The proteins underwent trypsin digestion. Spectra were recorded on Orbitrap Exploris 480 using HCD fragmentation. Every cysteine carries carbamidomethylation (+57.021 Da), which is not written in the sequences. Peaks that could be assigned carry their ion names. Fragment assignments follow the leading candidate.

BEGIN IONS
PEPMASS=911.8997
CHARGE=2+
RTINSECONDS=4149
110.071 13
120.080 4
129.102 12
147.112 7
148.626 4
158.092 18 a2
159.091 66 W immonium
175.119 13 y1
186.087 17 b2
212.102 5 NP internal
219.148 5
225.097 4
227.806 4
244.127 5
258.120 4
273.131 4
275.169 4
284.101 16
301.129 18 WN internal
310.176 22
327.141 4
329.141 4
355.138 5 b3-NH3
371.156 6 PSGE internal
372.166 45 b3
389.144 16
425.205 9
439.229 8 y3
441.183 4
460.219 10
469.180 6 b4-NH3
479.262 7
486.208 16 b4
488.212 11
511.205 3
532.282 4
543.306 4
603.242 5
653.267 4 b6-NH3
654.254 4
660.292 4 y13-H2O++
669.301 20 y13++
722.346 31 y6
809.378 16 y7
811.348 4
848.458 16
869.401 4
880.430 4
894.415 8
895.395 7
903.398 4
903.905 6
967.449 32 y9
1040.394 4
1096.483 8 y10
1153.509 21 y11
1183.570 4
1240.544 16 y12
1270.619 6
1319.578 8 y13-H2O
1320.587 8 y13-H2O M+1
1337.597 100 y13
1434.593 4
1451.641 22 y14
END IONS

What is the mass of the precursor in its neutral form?
1821.785 Da, from (m/z − 1.00728) × 2.

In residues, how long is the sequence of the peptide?
Residues: 17.

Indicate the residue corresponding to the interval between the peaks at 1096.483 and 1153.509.
A difference of 57.026 is observed; it matches glycine (G), residue mass 57.021.

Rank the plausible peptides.
NAWNPSGEGTSPGETYR 0.99

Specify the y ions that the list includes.
y1, y3, y6, y7, y9, y10, y11, y12, y13 and y14.

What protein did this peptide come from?
HIRA-interacting protein 3 (Hirip3, Q8BLH7), residues 554 to 570.